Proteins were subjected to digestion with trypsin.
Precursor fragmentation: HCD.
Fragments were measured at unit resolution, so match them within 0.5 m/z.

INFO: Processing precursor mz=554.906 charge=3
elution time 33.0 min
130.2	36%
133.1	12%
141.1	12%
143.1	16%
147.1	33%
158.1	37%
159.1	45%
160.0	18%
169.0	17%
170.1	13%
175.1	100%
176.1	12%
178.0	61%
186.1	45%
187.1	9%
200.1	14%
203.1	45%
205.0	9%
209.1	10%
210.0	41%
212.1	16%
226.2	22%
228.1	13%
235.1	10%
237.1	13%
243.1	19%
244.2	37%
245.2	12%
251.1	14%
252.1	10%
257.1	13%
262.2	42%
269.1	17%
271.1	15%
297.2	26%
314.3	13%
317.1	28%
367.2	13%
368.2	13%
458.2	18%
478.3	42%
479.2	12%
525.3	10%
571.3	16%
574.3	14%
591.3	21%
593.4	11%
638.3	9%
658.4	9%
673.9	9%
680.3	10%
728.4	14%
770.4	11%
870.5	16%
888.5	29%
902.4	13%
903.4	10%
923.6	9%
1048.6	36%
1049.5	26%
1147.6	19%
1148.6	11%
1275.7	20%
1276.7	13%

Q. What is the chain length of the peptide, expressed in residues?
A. The peptide has 15 residues.

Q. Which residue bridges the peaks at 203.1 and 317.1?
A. The gap equals 114.0 and corresponds to asparagine (N), which has a residue mass of 114.0.

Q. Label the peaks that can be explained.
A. {"147.1": "y1 +K", "262.2": "y2 +D", "478.3": "y4 +SE", "591.3": "y5 +L", "728.4": "y6 +H", "888.5": "y7 +C(cam)", "297.2": "y7^3+", "1048.6": "y8 +C(cam)", "1147.6": "y9 +V", "1275.7": "y11 +GA", "638.3": "y11^2+", "673.9": "y12^2+ +A", "203.1": "b2 +MA", "317.1": "b3 +N", "159.1": "b3^2+", "593.4": "b11^2+", "244.2": "y2-H2O", "175.1": "a2", "574.3": "y9^2+ or y5-NH3", "479.2": "y4 M+1", "1049.5": "y8 M+1", "1148.6": "y9 M+1", "1276.7": "y11 M+1"}

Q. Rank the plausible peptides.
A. MANAGAVC(cam)C(cam)HLSEDK, 99%

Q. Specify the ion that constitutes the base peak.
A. The peak at m/z 175.1 is a2: the first 2 residues (MA), charge 1+, minus CO.

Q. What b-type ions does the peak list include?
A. b2, b3 and b11.